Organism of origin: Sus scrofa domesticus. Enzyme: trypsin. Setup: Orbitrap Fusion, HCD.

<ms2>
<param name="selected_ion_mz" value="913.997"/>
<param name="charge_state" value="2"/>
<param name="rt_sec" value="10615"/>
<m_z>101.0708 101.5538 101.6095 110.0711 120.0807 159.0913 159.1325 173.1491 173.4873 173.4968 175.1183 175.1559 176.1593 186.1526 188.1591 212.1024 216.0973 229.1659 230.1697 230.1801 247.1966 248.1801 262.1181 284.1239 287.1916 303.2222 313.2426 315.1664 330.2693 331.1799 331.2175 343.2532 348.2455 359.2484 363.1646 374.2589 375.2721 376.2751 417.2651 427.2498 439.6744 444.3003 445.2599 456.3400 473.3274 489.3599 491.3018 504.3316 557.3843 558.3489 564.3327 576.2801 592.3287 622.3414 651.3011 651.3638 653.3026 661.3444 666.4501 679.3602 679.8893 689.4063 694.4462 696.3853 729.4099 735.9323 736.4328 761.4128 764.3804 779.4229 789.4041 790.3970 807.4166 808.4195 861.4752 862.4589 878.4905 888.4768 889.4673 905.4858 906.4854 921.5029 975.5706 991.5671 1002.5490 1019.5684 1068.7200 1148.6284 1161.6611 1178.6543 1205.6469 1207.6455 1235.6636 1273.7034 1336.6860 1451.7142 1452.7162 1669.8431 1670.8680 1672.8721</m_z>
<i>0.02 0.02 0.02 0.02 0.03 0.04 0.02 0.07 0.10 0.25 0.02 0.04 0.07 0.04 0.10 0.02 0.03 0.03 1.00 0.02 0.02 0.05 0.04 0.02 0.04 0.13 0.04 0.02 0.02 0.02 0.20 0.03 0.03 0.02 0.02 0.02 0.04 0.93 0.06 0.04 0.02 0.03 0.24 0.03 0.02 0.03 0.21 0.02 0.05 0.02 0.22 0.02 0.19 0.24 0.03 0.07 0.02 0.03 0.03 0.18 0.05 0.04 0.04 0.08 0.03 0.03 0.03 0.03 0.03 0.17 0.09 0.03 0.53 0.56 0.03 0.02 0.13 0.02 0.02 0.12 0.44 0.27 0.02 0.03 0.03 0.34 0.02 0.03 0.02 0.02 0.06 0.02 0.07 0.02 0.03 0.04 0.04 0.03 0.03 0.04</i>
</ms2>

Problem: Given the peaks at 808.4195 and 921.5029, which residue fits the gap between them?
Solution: For a gap of 113.0834, the match is leucine or isoleucine (L/I), with residue mass 113.0841.

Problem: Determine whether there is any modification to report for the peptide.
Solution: Yes, this peptide carries a TMT 6/10/11-plex tag on the N-terminus and a TMT 6/10/11-plex tag on K11.

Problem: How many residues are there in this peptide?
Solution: 11 residues in total.

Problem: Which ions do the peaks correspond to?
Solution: 101.0708 -> Imm-Q, 120.0807 -> Imm-F, 159.0913 -> Imm-W, 216.0973 -> internal SQ, 230.1697 -> tag ion, 262.1181 -> internal NF, 303.2222 -> a1, 315.1664 -> internal SQV, 331.2175 -> b1, 359.2484 -> y1-NH3, 363.1646 -> internal FSQ, 376.2751 -> y1, 417.2651 -> a2, 427.2498 -> b2-H2O, 445.2599 -> b2, 491.3018 -> y2, 564.3327 -> a3, 592.3287 -> b3, 622.3414 -> y3, 651.3638 -> a4, 661.3444 -> b4-H2O, 679.3602 -> b4, 779.4229 -> a5, 789.4041 -> b5-H2O, 790.3970 -> b5-NH3, 807.4166 -> b5, 808.4195 -> y4, 878.4905 -> a6, 888.4768 -> b6-H2O, 889.4673 -> b6-NH3, 905.4858 -> precursor-NH3 2+, 906.4854 -> b6, 921.5029 -> y5, 1002.5490 -> b7-NH3, 1019.5684 -> b7, 1148.6284 -> y7, 1205.6469 -> b8, 1235.6636 -> y8, 1336.6860 -> b9, 1451.7142 -> b10, 1452.7162 -> b10 isotope

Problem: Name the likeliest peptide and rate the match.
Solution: (tmt)-TNFSQVLWMDK(tmt) (confidence 99%)

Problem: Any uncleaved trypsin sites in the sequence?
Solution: No missed sites.

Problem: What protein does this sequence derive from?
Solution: Dehydrogenase/reductase SDR family member 4 (DHRS4, Q8WNV7), residues 218 to 228.

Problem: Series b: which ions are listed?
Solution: b1, b2, b3, b4, b5, b6, b7, b8, b9 and b10.